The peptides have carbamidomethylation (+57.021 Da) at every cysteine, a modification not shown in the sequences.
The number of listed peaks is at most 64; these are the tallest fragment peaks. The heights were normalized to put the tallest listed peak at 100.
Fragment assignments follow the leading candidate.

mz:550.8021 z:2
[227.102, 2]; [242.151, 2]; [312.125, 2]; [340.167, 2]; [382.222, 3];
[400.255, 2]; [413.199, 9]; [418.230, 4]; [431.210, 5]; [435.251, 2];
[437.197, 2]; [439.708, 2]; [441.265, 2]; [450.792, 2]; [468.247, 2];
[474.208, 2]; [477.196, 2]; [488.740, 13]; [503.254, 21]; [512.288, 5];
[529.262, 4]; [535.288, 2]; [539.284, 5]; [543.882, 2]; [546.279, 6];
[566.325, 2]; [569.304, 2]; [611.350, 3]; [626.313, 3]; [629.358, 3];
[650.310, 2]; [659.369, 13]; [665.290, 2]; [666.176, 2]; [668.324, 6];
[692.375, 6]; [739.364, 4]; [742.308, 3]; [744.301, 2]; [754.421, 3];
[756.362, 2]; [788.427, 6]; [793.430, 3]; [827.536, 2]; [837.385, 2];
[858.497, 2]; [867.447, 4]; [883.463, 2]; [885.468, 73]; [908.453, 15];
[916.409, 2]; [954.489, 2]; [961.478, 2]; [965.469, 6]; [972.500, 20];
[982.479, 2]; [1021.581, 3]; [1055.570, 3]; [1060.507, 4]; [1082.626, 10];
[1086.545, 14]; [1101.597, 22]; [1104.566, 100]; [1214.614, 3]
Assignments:
y4	418.230
y5	546.279
y6	659.369
y7	788.427
y8	885.468
y9	972.500
b7	754.421
b8	883.463
b9	954.489
y5-NH3	529.262
y8-H2O	867.447
internal PELQ	468.247
internal PELQA	539.284
internal PELQAE	668.324
Top hit: KSPELQAEAK
Posterior probability: 0.99
Molecular formula: C47H81N13O17
Explained intensity: 32%
Measured neutral mass: 1099.590 Da
Termini: one end was not made by the enzyme
Residues whose order the peaks leave open: none

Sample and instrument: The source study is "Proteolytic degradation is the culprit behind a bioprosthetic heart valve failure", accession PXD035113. Material from Homo sapiens was analysed. The peptides come from proteins digested with trypsin. Spectra from maXis.